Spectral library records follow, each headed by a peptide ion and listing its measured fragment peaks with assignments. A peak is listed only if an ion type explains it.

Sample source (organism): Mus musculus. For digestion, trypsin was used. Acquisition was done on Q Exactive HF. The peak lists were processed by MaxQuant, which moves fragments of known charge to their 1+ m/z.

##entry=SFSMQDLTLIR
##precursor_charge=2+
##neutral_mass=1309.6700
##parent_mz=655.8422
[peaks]
1076.578|999 = y9+
989.547|258 = y8+
858.505|759 = y7+
841.479|123 = y7-NH3+
730.446|532 = y6+
646.840|18 = precursor-H2O++
615.419|233 = y5+
529.789|18 = y9-H2O++
502.335|256 = y4+
435.169|27 = b4-H2O+
420.750|65 = y7-H2O++
401.288|36 = y3+
375.134|18 = internal-MQD
347.137|14 = internal-SMQ
322.139|241 = b3+
304.129|194 = b3-H2O+
288.203|112 = y2+
260.106|20 = internal-MQ
244.093|20 = internal-QD
235.108|274 = b2+
219.080|12 = internal-SM
207.113|897 = a2+
191.085|74 = internal-SM-CO
175.119|122 = y1+
Posterior probability: 0.99

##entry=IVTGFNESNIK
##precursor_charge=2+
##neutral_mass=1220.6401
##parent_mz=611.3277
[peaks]
1108.565|67 = y10+
1090.556|81 = y10-H2O+
1009.495|999 = y9+
992.467|29 = y9-NH3+
991.483|15 = y9-H2O+
908.446|261 = y8+
851.425|94 = y7+
704.357|152 = y6+
687.331|13 = y6-NH3+
590.316|56 = y5+
496.246|37 = y9-H2O++
461.272|83 = y4+
374.240|43 = y3+
314.207|33 = b3+
306.145|11 = internal-TGF
260.197|18 = y2+
244.092|27 = internal-NE
213.160|212 = b2+
201.123|41 = internal-VT
185.165|580 = a2+
159.076|15 = internal-TG
147.113|34 = y1+
Posterior probability: 0.99